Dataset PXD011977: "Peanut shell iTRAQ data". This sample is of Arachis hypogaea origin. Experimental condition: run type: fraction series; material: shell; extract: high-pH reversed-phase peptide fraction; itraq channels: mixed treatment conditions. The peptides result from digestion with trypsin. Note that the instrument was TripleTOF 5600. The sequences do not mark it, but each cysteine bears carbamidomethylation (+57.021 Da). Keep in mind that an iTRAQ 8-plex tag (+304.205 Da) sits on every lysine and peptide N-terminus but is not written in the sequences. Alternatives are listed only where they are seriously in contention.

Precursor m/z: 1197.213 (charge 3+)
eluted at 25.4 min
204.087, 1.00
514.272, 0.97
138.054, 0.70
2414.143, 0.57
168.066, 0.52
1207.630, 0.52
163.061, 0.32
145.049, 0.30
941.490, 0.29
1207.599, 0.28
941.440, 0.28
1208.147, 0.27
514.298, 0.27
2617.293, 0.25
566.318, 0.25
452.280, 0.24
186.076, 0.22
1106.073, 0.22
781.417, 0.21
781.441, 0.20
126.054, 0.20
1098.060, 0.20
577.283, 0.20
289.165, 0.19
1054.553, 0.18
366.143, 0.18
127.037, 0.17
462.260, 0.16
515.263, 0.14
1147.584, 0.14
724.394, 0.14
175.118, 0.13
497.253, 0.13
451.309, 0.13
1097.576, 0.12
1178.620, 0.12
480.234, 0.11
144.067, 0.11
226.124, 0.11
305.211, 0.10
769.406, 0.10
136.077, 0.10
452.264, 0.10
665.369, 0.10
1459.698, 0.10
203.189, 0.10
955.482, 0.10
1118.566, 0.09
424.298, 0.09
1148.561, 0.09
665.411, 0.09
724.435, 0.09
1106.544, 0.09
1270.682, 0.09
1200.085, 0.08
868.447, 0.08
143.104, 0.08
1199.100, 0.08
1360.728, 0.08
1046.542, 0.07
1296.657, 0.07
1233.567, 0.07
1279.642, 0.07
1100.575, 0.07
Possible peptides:
  FN(HexNAc2Hex6)VSYNQLCGPIPQGGR (fairly confident)
Chemical formula: C142[13C]7H237N30[15N]O68S
Theoretical neutral mass: 3588.5966 Da
Share of listed intensity explained: 49%
Backbone bonds with an ion: 10 of 16
Protein's organism: Arachis hypogaea
Measured neutral mass: 3588.617 Da
Residues whose order the peaks leave open: V3-S4, N6-Q7, G10-I12, P13-Q14
Peak assignments: y1+ = 175.118 | y3+ = 289.165 | y5+ = 514.272 | y8+ = 781.441 | y10+ = 1054.553 | y12+ = 1296.657 | y13+ = 1459.698 | b1+ = 452.280 | b2+ = 566.318 | b8+ = 1270.682 | y5-NH3+ = 497.253 | y12-NH3+ = 1279.642 | oxonium HexNAc fragment = 138.054 | oxonium HexNAc fragment = 144.067 | oxonium HexNAc-2H2O = 168.066 | oxonium HexNAc-H2O = 186.076 | oxonium HexNAc = 204.087 | oxonium HexHexNAc = 366.143 | Y0++ = 1106.073 | Y1++ = 1207.599 | Y2+ = 2617.293 | immonium Y = 136.077 | intact tag = 305.211